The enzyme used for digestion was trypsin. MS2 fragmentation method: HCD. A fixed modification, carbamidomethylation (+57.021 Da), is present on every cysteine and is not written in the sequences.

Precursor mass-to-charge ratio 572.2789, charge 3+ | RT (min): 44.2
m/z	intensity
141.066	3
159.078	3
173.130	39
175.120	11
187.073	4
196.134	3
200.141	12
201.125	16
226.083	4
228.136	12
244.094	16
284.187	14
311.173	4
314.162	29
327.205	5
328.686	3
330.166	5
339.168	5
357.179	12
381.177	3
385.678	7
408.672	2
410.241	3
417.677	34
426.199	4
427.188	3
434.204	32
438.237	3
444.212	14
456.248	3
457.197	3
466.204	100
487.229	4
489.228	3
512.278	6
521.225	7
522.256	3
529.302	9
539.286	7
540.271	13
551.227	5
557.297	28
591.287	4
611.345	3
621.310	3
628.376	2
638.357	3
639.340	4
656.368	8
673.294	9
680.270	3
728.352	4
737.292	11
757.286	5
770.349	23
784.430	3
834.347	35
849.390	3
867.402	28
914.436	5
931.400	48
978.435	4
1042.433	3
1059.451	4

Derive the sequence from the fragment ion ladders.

Precursor record: m/z 572.2789 | charge 3+ | neutral mass 1713.815 Da.

y ions: C-terminus first, starting mass water plus a proton (19.018):
y1 175.120: +156.102 = R
y ion 551.227: +376.107 = unidentified residues
y ion 680.270: +129.043 = E
y ion 737.292: +57.022 = G
y ion 834.347: +97.055 = P
y ion 931.400: +97.053 = P
y ion 1059.451: +128.051 = Q
Spacing between the final y ion and MH+: 655.37 = unidentified residues

b ions in order from the N-terminus, measured from a proton (1.007):
b2 201.125: +200.118 = a gap that fits L/I + S, or T + V (order open)
b3 330.166: +129.041 = E
b4 444.212: +114.046 = N
b5 557.297: +113.085 = L/I
b6 656.368: +99.071 = V
b7 784.430: +128.062 = Q

Partial sequence: (200.118 Da)ENLVQPPGE(376.107 Da)R. L stands for leucine or isoleucine, which have the same mass.

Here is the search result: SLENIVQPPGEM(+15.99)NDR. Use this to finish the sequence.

SL weighs 200.116, for the gap of 200.118.
M(+15.99)ND weighs 376.105, for the gap of 376.107.
The whole peptide comes to 1713.799 Da, against 1713.815 measured.

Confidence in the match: 0.99
Fragment annotation: 159.078 -> int. GE-CO; 173.130 -> a2; 175.120 -> y1; 187.073 -> int. GE; 200.141 -> int. NI-CO; 201.125 -> b2; 226.083 -> int. EN-H2O; 228.136 -> int. NI; 244.094 -> int. EN; 327.205 -> int. NIV; 330.166 -> b3; 339.168 -> int. LEN-H2O; 357.179 -> int. LEN; 381.177 -> int. PPGE; 385.678 -> y7-CH4SO 2+; 408.672 -> y7-H2O 2+; 417.677 -> y7 2+; 426.199 -> b4-H2O; 427.188 -> b4-NH3; 434.204 -> y8-CH4SO 2+; 444.212 -> b4; 456.248 -> int. ENIV; 457.197 -> y8-H2O 2+; 466.204 -> y8 2+; 487.229 -> y4-CH4SO; 521.225 -> y9-H2O 2+; 529.302 -> a5; 539.286 -> b5-H2O; 540.271 -> b5-NH3; 551.227 -> y4; 557.297 -> b5; 638.357 -> b6-H2O; 639.340 -> b6-NH3; 656.368 -> b6; 673.294 -> y6-CH4SO; 680.270 -> y5; 737.292 -> y6; 770.349 -> y7-CH4SO; 784.430 -> b7; 834.347 -> y7; 867.402 -> y8-CH4SO; 931.400 -> y8; 1042.433 -> y9-NH3; 1059.451 -> y9